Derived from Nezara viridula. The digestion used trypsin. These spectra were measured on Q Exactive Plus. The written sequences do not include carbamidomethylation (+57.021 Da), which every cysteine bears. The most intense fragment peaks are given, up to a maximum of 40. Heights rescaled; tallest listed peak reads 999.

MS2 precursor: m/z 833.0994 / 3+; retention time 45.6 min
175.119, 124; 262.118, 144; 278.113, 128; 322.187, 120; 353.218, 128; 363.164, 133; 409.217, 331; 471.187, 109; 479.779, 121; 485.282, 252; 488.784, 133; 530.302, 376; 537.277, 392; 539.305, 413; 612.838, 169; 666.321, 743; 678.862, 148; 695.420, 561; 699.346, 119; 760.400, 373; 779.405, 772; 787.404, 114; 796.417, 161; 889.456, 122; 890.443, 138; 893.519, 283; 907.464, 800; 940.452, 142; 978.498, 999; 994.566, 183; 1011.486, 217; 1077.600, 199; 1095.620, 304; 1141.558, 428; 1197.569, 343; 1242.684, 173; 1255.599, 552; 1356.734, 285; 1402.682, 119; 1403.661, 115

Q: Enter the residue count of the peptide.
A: Number of residues: 22.

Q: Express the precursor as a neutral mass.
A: 2496.276 Da, obtained as 3 × (m/z − 1.00728).

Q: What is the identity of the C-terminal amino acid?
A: R = arginine.

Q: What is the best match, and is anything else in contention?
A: TGAVRPLPTTTFNYAQLEQSFR [0.99]

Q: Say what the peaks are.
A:
m/z 175.119: y1
m/z 262.118: int FN
m/z 278.113: int NY
m/z 322.187: y2
m/z 363.164: int TFN
m/z 409.217: y3
m/z 485.282: b5
m/z 488.784: b10-18^2+
m/z 537.277: y4
m/z 539.305: b11-18^2+
m/z 612.838: b12-18^2+
m/z 666.321: y5
m/z 678.862: b13^2+
m/z 695.420: b7
m/z 760.400: b14^2+
m/z 779.405: y6
m/z 787.404: b15-17^2+
m/z 889.456: y7-18
m/z 890.443: y7-17
m/z 893.519: b9
m/z 907.464: y7
m/z 978.498: y8
m/z 994.566: b10
m/z 1077.600: b11-18
m/z 1095.620: b11
m/z 1141.558: y9
m/z 1242.684: b12
m/z 1255.599: y10
m/z 1356.734: b13
m/z 1402.682: y11

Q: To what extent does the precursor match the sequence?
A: A theoretical m/z of 833.0993 puts the error at +0.1 ppm.

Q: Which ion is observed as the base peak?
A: m/z 978.498 is y8: the last 8 residues (AQLEQSFR), charge 1+.